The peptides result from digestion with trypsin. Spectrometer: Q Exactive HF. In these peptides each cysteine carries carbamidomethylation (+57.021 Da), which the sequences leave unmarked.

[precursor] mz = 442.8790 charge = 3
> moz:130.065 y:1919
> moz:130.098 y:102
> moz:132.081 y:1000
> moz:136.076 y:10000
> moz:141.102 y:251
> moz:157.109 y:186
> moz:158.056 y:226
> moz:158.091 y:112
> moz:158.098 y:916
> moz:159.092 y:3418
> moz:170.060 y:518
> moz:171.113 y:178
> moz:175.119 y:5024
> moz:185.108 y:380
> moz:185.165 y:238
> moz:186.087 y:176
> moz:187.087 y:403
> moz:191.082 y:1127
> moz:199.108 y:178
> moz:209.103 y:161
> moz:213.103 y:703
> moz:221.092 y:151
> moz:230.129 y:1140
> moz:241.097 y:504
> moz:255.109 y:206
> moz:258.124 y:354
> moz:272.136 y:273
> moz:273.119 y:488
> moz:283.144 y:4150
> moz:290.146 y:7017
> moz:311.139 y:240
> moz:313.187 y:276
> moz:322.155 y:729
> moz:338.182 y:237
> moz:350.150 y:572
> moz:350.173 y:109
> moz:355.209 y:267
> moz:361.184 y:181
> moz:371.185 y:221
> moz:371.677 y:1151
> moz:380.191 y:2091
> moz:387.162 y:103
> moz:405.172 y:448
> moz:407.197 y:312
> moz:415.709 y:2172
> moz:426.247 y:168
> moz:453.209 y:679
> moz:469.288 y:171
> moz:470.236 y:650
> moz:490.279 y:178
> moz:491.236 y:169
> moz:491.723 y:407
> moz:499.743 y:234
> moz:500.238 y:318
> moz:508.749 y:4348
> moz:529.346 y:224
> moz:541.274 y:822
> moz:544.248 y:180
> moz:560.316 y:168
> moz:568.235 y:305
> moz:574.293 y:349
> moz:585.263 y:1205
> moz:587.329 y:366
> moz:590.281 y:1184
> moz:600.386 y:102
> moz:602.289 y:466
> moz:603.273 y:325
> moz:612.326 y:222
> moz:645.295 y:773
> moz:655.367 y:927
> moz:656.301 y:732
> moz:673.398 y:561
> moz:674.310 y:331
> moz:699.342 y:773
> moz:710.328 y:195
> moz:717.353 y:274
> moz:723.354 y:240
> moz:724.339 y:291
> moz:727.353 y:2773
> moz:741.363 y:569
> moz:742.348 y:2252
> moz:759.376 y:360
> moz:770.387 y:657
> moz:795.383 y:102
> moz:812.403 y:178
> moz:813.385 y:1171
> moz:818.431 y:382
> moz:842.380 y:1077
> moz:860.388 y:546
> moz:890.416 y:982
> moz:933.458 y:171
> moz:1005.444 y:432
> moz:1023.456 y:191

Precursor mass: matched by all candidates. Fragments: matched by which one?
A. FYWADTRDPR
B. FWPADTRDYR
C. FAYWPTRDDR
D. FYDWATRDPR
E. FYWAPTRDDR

FYWAPTRDDR, candidate E. b and y ions matched to peaks: 7 for A, 4 for B, 6 for C, 4 for D and 9 for E.

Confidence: confident
Assignments:
136.076  Y immonium
157.109  y1-H2O
158.091  y1-NH3
159.092  W immonium
171.113  int. PT-CO
175.119  y1
199.108  int. PT
230.129  int. WA-CO
258.124  int. WA
272.136  y2-H2O
273.119  y2-NH3
283.144  a2
290.146  y2
311.139  b2
322.155  int. YW-CO
350.150  int. YW
355.209  int. PTR
371.185  y6-H2O++
371.677  y6-NH3++
380.191  y6++
387.162  y3-H2O
405.172  y3
407.197  y7-NH3++
415.709  y7++
426.247  int. APTR
470.236  int. PTRD
499.743  y8-H2O++
500.238  y8-NH3++
508.749  y8++
544.248  y4-NH3
585.263  int. PTRDD
590.281  y9++
645.295  y5-NH3
741.363  y6-H2O
742.348  y6-NH3
759.376  y6
812.403  y7-H2O
813.385  y7-NH3